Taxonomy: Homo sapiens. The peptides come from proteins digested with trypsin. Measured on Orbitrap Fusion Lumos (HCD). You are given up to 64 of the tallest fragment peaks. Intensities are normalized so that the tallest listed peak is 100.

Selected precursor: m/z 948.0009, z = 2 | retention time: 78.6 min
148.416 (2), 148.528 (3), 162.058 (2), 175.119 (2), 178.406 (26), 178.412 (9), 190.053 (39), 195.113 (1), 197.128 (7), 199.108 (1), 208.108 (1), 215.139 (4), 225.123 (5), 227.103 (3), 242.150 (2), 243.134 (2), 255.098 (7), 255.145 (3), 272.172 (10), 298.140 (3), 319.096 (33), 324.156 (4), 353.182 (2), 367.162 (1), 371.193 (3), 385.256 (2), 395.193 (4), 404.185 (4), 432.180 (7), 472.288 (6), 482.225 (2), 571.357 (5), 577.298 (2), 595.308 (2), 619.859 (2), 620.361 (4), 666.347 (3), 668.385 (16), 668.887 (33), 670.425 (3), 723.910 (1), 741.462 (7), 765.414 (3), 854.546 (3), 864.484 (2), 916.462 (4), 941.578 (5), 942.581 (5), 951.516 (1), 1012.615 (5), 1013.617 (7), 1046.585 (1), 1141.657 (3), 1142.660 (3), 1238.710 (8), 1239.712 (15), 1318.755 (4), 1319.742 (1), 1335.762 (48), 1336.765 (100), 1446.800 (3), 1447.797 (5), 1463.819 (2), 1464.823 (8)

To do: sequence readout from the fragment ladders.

Converting the precursor at m/z 948.0009 (2+) to neutral mass gives 1893.987 Da.

y ions read from the C-terminal end; the starting point is water plus a proton (19.018):
y1 175.119: +156.101 = R
y2 272.172: +97.053 = P
y3 385.256: +113.084 = L/I
y4 472.288: +87.032 = S
y5 571.357: +99.069 = V
y6 670.425: +99.068 = V
y7 741.462: +71.037 = A
y8 854.546: +113.084 = L/I
y9 941.578: +87.032 = S
y10 1012.615: +71.037 = A
y11 1141.657: +129.042 = E
y12 1238.710: +97.053 = P
y13 1335.762: +97.052 = P
y14 1463.819: +128.057 = Q
The gap from the last y ion to the whole peptide (MH+) is 431.18, which corresponds to a gap of unknown composition

Series: b; read from: N-terminus; start: a proton (1.007):
b1 190.053: +189.046 = M(+15.99) with the terminal +42.01
b2 319.096: +129.043 = E
b3 432.180: +113.084 = L/I

The peptide in the match is [+42.0106]-M[+15.9949]ELQPPEASIAVVSIPR, at 1893.987 Da by calculation. The masses do not tell L from I, so that choice is not read from the ladders.

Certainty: 99%
Interpreted peaks: 175.119 -> y1, 272.172 -> y2, 385.256 -> y3, 472.288 -> y4, 571.357 -> y5, 670.425 -> y6, 741.462 -> y7, 854.546 -> y8, 941.578 -> y9, 1012.615 -> y10, 1141.657 -> y11, 1238.710 -> y12, 619.859 -> y12^2, 1335.762 -> y13, 668.385 -> y13^2, 1463.819 -> y14, 190.053 -> b1, 319.096 -> b2, 432.180 -> b3, 255.145 -> y2-NH3, 1446.800 -> y14-NH3, 255.098 -> b2-CH4SO, 162.058 -> a1, 404.185 -> a3, 195.113 -> internal-PP, 199.108 -> internal-PE-CO, 215.139 -> internal-EL-CO, 225.123 -> internal-EL-H2O, 227.103 -> internal-PE, 242.150 -> internal-LQ, 243.134 -> internal-EL, 298.140 -> internal-PEA, 324.156 -> internal-PPE, 353.182 -> internal-ELQ-H2O, 371.193 -> internal-ELQ, 395.193 -> internal-PPEA, 482.225 -> internal-PPEAS, 595.308 -> internal-PPEASI, 942.581 -> y9 isotope, 1142.660 -> y11 isotope, 1447.797 -> y14-NH3 isotope